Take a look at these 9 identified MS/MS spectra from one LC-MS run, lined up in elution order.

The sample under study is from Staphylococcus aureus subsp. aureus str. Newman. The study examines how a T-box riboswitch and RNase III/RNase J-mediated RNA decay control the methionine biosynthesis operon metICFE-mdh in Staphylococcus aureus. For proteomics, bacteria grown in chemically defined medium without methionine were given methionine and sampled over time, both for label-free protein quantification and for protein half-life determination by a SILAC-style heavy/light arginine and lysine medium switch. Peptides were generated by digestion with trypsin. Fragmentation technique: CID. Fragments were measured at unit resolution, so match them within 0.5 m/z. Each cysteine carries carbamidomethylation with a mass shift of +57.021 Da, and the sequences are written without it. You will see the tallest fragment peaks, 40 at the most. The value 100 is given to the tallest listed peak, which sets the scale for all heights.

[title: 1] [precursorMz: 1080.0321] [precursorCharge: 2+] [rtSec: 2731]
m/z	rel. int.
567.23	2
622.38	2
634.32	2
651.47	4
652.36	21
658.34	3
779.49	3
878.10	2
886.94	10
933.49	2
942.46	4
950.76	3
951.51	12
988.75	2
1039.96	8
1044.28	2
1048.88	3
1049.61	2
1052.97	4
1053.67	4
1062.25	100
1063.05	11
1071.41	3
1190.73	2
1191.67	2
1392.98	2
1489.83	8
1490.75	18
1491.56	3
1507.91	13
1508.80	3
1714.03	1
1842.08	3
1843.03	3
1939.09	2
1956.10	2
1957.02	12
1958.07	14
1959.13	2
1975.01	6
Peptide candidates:
1. QEENTIEVVR[+10.0083]PSDSK[+8.0142]EDR[+10.0083] (prob. 90%)
Peak assignments: {"652.36": "y5", "658.34": "y11++", "779.49": "y13++", "878.10": "y15-H2O++", "886.94": "y15++", "933.49": "y8-H2O", "942.46": "y16-H2O++", "951.51": "y8", "1190.73": "b10-H2O", "1191.67": "b10-NH3", "1489.83": "b13-H2O", "1490.75": "b13-NH3", "1491.56": "b13-NH3 isotope", "1507.91": "b13", "1508.80": "b13 isotope", "1842.08": "b16-H2O", "1957.02": "b17-H2O", "1958.07": "b17-H2O isotope", "1975.01": "b17"}

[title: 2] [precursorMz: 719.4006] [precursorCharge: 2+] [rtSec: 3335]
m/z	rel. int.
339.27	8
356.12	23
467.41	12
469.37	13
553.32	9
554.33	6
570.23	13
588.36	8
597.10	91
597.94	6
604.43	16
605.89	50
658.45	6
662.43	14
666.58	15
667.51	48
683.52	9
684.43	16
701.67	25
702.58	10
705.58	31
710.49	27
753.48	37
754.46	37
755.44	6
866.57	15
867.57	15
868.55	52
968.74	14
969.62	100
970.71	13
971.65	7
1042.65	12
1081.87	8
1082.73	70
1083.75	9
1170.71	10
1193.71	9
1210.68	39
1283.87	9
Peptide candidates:
1. NIQITYTHAQLK[+8.0142] (prob. 99%)
Peak assignments: {"339.27": "b3-NH3", "467.41": "y4", "469.37": "b4", "553.32": "b5-NH3", "597.10": "y10-H2O++", "604.43": "y5", "605.89": "y10++", "662.43": "y11++", "705.58": "y6", "710.49": "precursor-H2O++", "868.55": "y7", "969.62": "y8", "970.71": "y8 isotope", "1042.65": "b9", "1082.73": "y9", "1083.75": "y9 isotope", "1170.71": "b10", "1193.71": "y10-NH3", "1210.68": "y10", "1283.87": "b11"}

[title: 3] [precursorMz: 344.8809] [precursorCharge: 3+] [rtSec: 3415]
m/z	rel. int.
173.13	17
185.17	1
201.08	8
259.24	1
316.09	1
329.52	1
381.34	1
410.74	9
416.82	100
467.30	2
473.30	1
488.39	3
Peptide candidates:
1. SIAEDIIK[+8.0142]K[+8.0142] (prob. 99%)
Peak assignments: {"173.13": "a2", "201.08": "b2 or b4++", "416.82": "y7++"}

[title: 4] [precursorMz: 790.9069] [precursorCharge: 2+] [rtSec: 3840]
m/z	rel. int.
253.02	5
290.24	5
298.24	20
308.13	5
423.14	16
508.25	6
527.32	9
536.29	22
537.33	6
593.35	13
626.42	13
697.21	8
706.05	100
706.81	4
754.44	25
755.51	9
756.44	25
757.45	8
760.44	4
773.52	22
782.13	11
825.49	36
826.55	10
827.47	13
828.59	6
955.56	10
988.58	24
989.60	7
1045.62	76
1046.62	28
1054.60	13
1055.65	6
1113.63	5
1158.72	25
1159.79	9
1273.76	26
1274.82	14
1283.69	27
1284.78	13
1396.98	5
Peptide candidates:
1. AVHDLGYAQVNDIR[+10.0083] (prob. 99%)
Peak assignments: {"290.24": "b3-H2O", "298.24": "y2", "308.13": "b3", "423.14": "b4", "508.25": "a5", "527.32": "y4", "536.29": "b5", "537.33": "b5 isotope", "593.35": "b6", "626.42": "y5", "706.05": "y12++", "754.44": "y6", "755.51": "y6 isotope", "756.44": "b7", "757.45": "b7 isotope", "782.13": "precursor-H2O++", "825.49": "y7", "826.55": "y7 isotope", "827.47": "b8", "828.59": "b8 isotope", "955.56": "b9", "988.58": "y8", "989.60": "y8 isotope", "1045.62": "y9", "1046.62": "y9 isotope", "1054.60": "b10", "1055.65": "b10 isotope", "1158.72": "y10", "1159.79": "y10 isotope", "1273.76": "y11", "1274.82": "y11 isotope", "1283.69": "b12", "1284.78": "b12 isotope"}

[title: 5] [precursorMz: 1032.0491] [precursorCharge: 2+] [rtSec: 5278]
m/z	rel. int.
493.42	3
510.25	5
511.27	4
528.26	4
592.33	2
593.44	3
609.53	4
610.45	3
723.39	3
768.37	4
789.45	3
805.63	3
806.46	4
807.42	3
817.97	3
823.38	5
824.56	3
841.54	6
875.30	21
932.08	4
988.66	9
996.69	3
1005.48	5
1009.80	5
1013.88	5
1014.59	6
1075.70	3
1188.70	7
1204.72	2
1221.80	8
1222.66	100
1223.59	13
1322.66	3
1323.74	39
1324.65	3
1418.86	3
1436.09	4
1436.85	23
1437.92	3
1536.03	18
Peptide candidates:
1. SLNNVVLTPHIGNATFEAR[+10.0083] (prob. 90%)
Peak assignments: {"510.25": "b5-H2O", "528.26": "b5", "609.53": "b6-H2O", "723.39": "b7-NH3", "768.37": "y14++", "817.97": "y15++", "823.38": "b8-H2O", "841.54": "b8", "875.30": "y8 or y16++", "932.08": "y17++", "988.66": "y9 or y18++", "1075.70": "b10", "1188.70": "b11", "1204.72": "y11-H2O", "1222.66": "y11", "1223.59": "y11 isotope", "1323.74": "y12", "1324.65": "y12 isotope", "1418.86": "y13-H2O", "1436.85": "y13", "1437.92": "y13 isotope", "1536.03": "y14"}

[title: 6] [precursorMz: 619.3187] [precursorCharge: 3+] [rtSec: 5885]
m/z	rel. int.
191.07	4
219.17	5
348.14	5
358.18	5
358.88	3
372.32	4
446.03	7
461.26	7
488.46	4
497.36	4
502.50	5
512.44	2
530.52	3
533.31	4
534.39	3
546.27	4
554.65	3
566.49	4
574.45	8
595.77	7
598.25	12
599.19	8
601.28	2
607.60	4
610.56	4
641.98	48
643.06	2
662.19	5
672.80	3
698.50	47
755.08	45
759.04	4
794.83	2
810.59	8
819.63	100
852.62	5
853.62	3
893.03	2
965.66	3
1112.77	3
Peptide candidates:
1. AFELISSDDR[+10.0083]LTDEVK[+8.0142] (prob. 99%)
Peak assignments: {"191.07": "a2", "219.17": "b2", "348.14": "b3", "461.26": "b4", "497.36": "y8++", "574.45": "b5", "598.25": "y10++", "641.98": "y11++", "698.50": "y12++", "755.08": "y13++", "810.59": "y14-H2O++", "819.63": "y14++", "893.03": "y15++"}

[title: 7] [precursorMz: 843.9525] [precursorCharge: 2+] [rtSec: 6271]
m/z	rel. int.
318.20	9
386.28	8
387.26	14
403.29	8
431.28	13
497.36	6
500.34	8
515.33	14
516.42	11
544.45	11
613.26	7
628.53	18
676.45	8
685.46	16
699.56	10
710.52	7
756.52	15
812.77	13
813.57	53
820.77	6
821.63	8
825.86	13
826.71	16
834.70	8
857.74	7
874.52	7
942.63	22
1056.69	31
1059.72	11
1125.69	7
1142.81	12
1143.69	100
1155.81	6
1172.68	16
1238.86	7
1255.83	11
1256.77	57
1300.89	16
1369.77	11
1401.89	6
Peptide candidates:
1. FGIILSNEGGALQTMK[+8.0142] (prob. 99%)
Peak assignments: {"318.20": "b3", "387.26": "y3", "431.28": "b4", "497.36": "y4-H2O", "515.33": "y4", "544.45": "b5", "628.53": "y5", "676.45": "y13-H2O++", "685.46": "y13++", "699.56": "y6", "756.52": "y7", "813.57": "y8", "857.74": "b8-NH3", "874.52": "b8", "942.63": "y9", "1056.69": "y10", "1059.72": "b11", "1125.69": "y11-H2O", "1143.69": "y11", "1155.81": "b12-NH3", "1172.68": "b12", "1238.86": "y12-H2O", "1256.77": "y12", "1300.89": "b13", "1369.77": "y13", "1401.89": "b14"}

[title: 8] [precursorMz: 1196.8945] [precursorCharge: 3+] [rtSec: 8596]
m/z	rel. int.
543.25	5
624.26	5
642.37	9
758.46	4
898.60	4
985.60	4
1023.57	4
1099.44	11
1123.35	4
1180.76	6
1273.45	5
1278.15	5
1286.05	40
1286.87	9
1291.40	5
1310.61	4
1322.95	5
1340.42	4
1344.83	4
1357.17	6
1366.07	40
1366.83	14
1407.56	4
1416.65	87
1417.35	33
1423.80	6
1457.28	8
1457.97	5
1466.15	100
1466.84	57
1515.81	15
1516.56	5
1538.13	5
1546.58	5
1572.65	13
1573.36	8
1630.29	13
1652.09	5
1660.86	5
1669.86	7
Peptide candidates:
1. SDGADNVVTCPLYELDHDENAFNNLTSVFVPK[+8.0142] (prob. 90%)
Peak assignments: {"543.25": "b6-NH3", "642.37": "b7-NH3", "758.46": "b8", "898.60": "y8", "1099.44": "b11-NH3 or y19++", "1180.76": "y20++", "1286.05": "y22++", "1344.83": "y12", "1366.07": "y23++", "1416.65": "y24++", "1466.15": "y25++", "1572.65": "y27++"}

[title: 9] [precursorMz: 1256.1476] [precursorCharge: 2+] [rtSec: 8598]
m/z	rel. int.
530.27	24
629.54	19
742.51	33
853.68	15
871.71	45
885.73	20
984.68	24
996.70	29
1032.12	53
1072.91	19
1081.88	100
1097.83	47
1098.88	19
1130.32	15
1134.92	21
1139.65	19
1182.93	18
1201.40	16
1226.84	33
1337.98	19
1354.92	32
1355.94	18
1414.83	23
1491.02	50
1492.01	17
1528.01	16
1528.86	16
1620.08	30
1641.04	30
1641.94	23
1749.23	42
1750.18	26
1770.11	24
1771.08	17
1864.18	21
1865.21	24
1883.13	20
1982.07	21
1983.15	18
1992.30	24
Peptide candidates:
1. FSDVAGADEEK[+8.0142]QELIEIVDFLK[+8.0142] (prob. 99%)
Peak assignments: {"530.27": "y4", "629.54": "y5", "742.51": "y6", "853.68": "y7-H2O", "871.71": "y7", "885.73": "b16++", "984.68": "y8", "996.70": "y17++", "1032.12": "y18++", "1072.91": "y19-H2O++", "1081.88": "y19++", "1097.83": "y9", "1098.88": "y9 isotope", "1130.32": "y20-H2O++", "1139.65": "b11-H2O", "1182.93": "y21++", "1226.84": "y10", "1337.98": "y11-NH3", "1354.92": "y11", "1355.94": "y11 isotope", "1414.83": "b13", "1491.02": "y12", "1492.01": "y12 isotope", "1528.01": "b14", "1528.86": "b14 isotope", "1620.08": "y13", "1641.04": "b15", "1641.94": "b15 isotope", "1749.23": "y14", "1750.18": "y14 isotope", "1770.11": "b16", "1771.08": "b16 isotope", "1864.18": "y15", "1865.21": "y15 isotope", "1883.13": "b17", "1982.07": "b18", "1983.15": "b18 isotope", "1992.30": "y17"}